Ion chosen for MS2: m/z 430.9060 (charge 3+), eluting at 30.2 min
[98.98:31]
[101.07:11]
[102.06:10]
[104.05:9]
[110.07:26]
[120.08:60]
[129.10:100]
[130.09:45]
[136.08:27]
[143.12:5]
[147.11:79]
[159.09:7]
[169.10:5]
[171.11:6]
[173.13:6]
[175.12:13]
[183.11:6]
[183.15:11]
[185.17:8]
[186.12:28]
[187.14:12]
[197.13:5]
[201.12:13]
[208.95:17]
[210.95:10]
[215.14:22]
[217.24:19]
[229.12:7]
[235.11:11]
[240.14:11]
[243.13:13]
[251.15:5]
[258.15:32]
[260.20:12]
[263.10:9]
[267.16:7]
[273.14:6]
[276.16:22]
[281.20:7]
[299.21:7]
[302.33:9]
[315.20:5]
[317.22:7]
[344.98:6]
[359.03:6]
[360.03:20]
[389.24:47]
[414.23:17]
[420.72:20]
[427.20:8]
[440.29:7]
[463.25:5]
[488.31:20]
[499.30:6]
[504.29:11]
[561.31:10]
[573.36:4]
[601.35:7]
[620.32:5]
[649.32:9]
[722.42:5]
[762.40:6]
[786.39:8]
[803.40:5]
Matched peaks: 147.11 (y1), 276.16 (y2), 389.24 (y3), 488.31 (y4), 186.12 (b2), 299.21 (b3), 414.23 (b4), 561.31 (b5), 803.40 (b7), 129.10 (y1-H2O), 130.09 (y1-NH3), 258.15 (y2-H2O), 169.10 (b2-NH3), 281.20 (b3-H2O), 786.39 (b7-NH3), 101.07 (immonium Q), 102.06 (immonium E), 120.08 (immonium F)
Best match: GKIDFNQVIEK, 0.99
Mods: none
Calculated monoisotopic mass: 1289.6980 Da
Error: -1.4 ppm
Share of listed intensity explained: 52%
Observed mass: 1289.696 Da
Residues whose order the peaks leave open: G1-K2, N6-Q7

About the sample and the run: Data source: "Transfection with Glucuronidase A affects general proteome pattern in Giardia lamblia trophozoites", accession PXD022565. organism=Giardia duodenalis assemblage B. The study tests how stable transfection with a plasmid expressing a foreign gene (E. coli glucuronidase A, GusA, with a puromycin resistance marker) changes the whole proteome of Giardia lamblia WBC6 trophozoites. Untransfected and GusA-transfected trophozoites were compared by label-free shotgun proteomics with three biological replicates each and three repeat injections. The enzyme used for digestion was trypsin. Tandem mass spectra were obtained on Q Exactive HF by means of HCD fragmentation.